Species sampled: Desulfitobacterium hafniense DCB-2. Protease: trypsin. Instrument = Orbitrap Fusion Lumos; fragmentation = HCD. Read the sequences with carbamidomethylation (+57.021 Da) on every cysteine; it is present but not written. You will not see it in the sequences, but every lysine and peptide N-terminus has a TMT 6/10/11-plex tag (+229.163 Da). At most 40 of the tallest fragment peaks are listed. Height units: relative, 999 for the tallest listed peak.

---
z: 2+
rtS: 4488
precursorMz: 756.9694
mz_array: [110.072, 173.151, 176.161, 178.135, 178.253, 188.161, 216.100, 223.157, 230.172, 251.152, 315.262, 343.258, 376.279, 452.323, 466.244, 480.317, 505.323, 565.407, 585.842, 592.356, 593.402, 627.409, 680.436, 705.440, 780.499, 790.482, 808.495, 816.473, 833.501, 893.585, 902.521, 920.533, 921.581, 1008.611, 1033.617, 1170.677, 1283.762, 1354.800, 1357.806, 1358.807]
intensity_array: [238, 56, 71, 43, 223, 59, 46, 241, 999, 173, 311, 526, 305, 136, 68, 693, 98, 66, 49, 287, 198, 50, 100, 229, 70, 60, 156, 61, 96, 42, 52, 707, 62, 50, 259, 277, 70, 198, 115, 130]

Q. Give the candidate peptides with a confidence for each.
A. {"IHISQLSEK": "99%"}

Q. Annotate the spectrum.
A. imm. H 110.072, int. SQ 216.100, int. HI-CO 223.157, intact tag 230.172, int. HI 251.152, a1 315.262, b1 343.258, y1 376.279, a2 452.323, int. HISQ 466.244, b2 480.317, y2 505.323, a3 565.407, y8++ 585.842, y3 592.356, b3 593.402, b4 680.436, y4 705.440, a5 780.499, b5-H2O 790.482, b5 808.495, y5-NH3 816.473, y5 833.501, a6 893.585, y6-H2O 902.521, y6 920.533, b6 921.581, b7 1008.611, y7 1033.617, y8 1170.677